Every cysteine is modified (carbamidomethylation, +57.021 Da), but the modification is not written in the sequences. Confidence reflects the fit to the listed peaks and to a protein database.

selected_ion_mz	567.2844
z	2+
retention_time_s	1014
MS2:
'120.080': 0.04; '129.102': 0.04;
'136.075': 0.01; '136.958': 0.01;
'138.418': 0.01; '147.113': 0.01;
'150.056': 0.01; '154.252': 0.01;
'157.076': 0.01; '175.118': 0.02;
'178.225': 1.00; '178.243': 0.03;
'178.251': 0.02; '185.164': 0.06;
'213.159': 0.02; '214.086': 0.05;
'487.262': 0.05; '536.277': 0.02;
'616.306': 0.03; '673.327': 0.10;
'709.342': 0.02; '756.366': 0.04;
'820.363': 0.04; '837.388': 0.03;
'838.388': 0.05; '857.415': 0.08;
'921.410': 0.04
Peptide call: VLTM[Oxidation]GEGPSAR (prob. 0.99)
PTMs: oxidation on M4 | Chemical formula: C46H80N14O17S | Matched intensity: 25% | Cleavages seen: 6 of 10 | Neutral mass: 1132.554 Da
Peak assignments: y1 (175.118), y5 (487.262), y6 (616.306), y7 (673.327), y8 (820.363), y9 (921.410), b2 (213.159), y8-CH4SO (756.366), y9-CH4SO (857.415), a2 (185.164)

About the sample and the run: The sample derives from Arabidopsis thaliana. Sample details: strain: Col-0; method: IP-MS, 140 min gradient, Orbitrap. Digestion of the proteins employed trypsin. The fragments were produced by HCD.